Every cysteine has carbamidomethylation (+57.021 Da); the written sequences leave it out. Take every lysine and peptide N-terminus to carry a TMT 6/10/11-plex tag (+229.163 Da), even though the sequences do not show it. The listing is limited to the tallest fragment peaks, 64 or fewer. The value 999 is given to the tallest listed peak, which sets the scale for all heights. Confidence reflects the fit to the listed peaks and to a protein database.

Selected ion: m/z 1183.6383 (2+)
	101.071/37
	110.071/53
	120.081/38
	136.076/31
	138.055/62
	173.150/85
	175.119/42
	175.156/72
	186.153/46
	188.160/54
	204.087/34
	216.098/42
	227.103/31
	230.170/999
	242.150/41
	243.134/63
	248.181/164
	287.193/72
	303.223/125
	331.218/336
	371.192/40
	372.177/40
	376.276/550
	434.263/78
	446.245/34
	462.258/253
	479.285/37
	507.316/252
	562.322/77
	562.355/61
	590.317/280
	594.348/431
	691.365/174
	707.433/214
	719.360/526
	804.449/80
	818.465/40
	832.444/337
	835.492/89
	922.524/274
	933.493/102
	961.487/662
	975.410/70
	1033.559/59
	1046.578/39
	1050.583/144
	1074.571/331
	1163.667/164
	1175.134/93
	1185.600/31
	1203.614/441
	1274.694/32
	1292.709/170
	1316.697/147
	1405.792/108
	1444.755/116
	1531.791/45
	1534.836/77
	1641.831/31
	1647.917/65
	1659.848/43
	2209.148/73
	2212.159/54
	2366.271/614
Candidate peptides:
1. TMQELEIELQSQLSMK (prob. 99%)
PTMs: only the fixed ones | Chemical formula: C96[13C]8H178N22[15N]2O33S2 | Precursor mass error: -0.8 ppm | Explained intensity: 89% | Backbone bonds with an ion: 15 of 15 | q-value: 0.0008 | Order taken from the database: none
Ions assigned: 230.17 (intact tag); 961.49 (b_6); 2366.27 (p); 376.28 (y_1); 719.36 (b_4); 1203.61 (b_8); 594.35 (y_3); 832.44 (b_5); 331.22 (b_1); 1074.57 (b_7); 590.32 (b_3); 922.52 (y_6); 462.26 (b_2); 507.32 (y_2); 707.43 (y_4); 691.37 (a_4); 1292.71 (y_9); 1163.67 (y_8); 1316.70 (b_9); 1050.58 (y_7); 303.22 (a_1); 1444.76 (b_10); 1405.79 (y_10); 933.49 (a_6); 1175.13 (p-NH3^2); 835.49 (y_5); 804.45 (a_5); 434.26 (a_2); 1534.84 (y_11); 562.32 (a_3); 1647.92 (y_12); 243.13 (int. EL); 1033.56 (y_7-NH3); 1531.79 (b_11); 1659.85 (b_12); 216.10 (int. QS); 242.15 (int. LQ); 818.47 (y_5-NH3); 372.18 (int. ELE); 371.19 (int. QEL); 1046.58 (a_7); 101.07 (Imm-Q); 1274.69 (y_9-H2O); 1641.83 (b_12-H2O); 1185.60 (b_8-H2O)

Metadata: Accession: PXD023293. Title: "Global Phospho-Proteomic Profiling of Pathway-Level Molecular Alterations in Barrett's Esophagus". Taxonomy: Homo sapiens. Sample details: material: esophageal biopsy; multiplexed: Barrett's esophagus, paired adjacent normal and non-Barrett's control biopsies. Enzyme: trypsin. Acquisition was done on Q Exactive HF-X. The peak lists were processed by MaxQuant, which moves fragments of known charge to their 1+ m/z.